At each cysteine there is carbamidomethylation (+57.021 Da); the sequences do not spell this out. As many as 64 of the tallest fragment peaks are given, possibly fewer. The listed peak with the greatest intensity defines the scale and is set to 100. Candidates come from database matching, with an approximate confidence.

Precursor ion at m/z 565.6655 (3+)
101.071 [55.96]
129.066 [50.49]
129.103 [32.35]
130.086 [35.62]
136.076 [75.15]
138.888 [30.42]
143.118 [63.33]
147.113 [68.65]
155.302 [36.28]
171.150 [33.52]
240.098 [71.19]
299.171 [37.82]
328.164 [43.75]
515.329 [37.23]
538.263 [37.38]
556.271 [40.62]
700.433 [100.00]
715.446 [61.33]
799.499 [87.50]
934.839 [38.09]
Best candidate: EQLNAIGAVVAQQLLK
Probability: 90%
Mods: none; Calculated monoisotopic mass: 1693.9727 Da; Error: +1.2 ppm; Matched intensity: 64%; Cleavages seen: 4 of 15; Observed mass: 1693.975 Da
Assigned peaks:
101.071 [55.96] [Q immonium]
129.066 [50.49] [int GA]
129.103 [32.35] [y1-H2O]
130.086 [35.62] [y1-NH3]
136.076 [75.15] [none]
138.888 [30.42] [none]
143.118 [63.33] [none]
147.113 [68.65] [y1]
155.302 [36.28] [none]
171.150 [33.52] [none]
240.098 [71.19] [b2-H2O]
299.171 [37.82] [int LNA]
328.164 [43.75] [int AQQ]
515.329 [37.23] [none]
538.263 [37.38] [b5-H2O]
556.271 [40.62] [b5]
700.433 [100.00] [y6]
715.446 [61.33] [none]
799.499 [87.50] [y7]
934.839 [38.09] [none]

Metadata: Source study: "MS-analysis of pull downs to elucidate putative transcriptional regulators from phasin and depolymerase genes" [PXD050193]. The sample was taken from Cupriavidus necator H16. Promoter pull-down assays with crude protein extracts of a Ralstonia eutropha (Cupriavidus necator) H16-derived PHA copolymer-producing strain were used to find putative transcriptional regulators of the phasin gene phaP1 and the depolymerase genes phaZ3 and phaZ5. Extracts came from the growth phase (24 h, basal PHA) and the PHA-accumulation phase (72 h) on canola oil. Conditions of this sample: strain: Re2058/pCB113 (derived from H16); material: promoter pull-down eluate from crude protein extract; medium: mineral salts medium with canola oil and urea; treatment: promoter DNA pull-down. Enzyme used for proteolysis: trypsin. Data were collected on Q Exactive HF. Charge deconvolution was applied to those fragments whose charge was readable.